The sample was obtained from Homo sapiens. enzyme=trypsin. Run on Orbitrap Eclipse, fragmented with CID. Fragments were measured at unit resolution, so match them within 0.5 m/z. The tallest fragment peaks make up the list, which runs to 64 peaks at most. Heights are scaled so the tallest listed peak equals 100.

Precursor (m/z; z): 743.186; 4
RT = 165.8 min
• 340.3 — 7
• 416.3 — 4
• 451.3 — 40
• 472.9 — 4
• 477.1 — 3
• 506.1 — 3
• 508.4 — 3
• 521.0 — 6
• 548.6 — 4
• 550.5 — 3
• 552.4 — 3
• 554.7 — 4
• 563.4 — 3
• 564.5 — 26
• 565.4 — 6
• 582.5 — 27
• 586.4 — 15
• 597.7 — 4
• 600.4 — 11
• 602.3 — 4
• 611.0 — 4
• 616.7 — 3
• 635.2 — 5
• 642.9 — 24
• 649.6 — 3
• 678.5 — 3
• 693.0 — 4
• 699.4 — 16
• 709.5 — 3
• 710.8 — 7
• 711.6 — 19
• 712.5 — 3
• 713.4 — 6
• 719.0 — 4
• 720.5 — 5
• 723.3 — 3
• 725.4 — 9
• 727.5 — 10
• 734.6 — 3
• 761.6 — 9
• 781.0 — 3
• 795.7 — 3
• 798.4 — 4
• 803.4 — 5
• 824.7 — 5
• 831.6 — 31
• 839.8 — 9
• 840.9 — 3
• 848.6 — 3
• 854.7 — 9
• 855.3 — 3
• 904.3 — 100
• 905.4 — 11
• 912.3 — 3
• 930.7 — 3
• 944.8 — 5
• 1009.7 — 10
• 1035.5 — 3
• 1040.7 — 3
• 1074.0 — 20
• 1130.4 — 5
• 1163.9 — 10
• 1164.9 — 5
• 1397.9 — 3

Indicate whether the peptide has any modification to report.
Yes, record a TMTpro tag on the N-terminus, a TMTpro tag on K4, oxidation on M15 and a TMTpro tag on K17.

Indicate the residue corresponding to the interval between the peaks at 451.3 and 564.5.
The residue matching the gap of 113.2 is leucine or isoleucine (L/I), residue mass 113.1.

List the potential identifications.
(+304.21)-EQIK(+304.21)LDEGWVPLEIM(+15.99)IK(+304.21)
Estimated confidence: 99%

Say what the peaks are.
y1 451.3, y2 564.5, y3 711.6, y4 824.7, y7 1163.9, y7++ 582.5, b4++ 554.7, b5++ 611.0, b8++ 761.6, b9++ 854.7, b10++ 904.3, b13++ 1074.0, b14++ 1130.4, y2 M+1 565.4, y3 M+1 712.5, y7 M+1 1164.9

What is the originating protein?
Lupus La protein (SSB, P05455), residues 38 to 54.

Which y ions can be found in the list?
y1, y2, y3, y4 and y7.